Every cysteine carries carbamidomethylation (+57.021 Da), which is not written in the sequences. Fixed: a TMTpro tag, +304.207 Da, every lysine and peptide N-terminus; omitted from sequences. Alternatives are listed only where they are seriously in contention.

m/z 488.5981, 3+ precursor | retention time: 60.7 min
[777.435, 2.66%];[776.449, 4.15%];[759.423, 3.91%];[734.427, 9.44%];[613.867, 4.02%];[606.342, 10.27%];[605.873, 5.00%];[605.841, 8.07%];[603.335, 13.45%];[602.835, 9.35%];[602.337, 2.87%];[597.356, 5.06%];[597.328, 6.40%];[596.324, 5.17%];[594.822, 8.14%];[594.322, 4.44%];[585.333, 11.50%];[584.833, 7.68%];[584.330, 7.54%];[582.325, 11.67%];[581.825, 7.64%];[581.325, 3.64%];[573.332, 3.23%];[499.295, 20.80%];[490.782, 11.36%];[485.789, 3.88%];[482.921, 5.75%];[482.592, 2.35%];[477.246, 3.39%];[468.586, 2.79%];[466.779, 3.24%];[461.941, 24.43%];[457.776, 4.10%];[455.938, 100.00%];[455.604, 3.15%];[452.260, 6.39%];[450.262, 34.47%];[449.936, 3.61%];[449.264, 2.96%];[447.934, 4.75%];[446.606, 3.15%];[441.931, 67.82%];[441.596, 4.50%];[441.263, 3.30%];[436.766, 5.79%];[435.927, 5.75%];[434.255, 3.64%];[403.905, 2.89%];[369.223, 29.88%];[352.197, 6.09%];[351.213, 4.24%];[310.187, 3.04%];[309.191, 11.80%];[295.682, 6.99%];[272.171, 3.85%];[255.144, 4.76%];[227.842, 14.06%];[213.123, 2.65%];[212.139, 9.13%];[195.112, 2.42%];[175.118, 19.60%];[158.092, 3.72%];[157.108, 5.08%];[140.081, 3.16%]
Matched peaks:
157.108,y1-H2O
158.092,y1-NH3
175.118,y1
255.144,y2-NH3
272.171,y2
295.682,b2++
351.213,y3-H2O
352.197,y3-NH3
369.223,y3
434.255,b1
449.264,b5-NH3++
452.260,y4-H3PO4
455.938,p-H3PO4+++
457.776,b5++
466.779,y8-H3PO4++
482.592,p-H2O+++
482.921,p-NH3+++
499.295,b6-H3PO4++
573.332,b2-NH3
776.449,y7-H3PO4
Plausible peptides:
* ERPART(ph)PPR (high)
PTMs: phosphorylation on T6
Elemental formula: C53[13C]7H104N19[15N]2O19P
Theoretical neutral mass: 1462.7731 Da
Mass error: -0.4 ppm
Cleavages seen: 6 of 8
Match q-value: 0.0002
Species: Homo sapiens
Precursor neutral mass: 1462.772 Da

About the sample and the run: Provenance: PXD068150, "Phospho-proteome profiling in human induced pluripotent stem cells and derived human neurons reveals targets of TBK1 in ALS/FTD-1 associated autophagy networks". The sample analysed here came from Homo sapiens. The sample: method: TMTpro 18-plex, Orbitrap HCD MS2. The digest was prepared with trypsin. Dissociation method: HCD.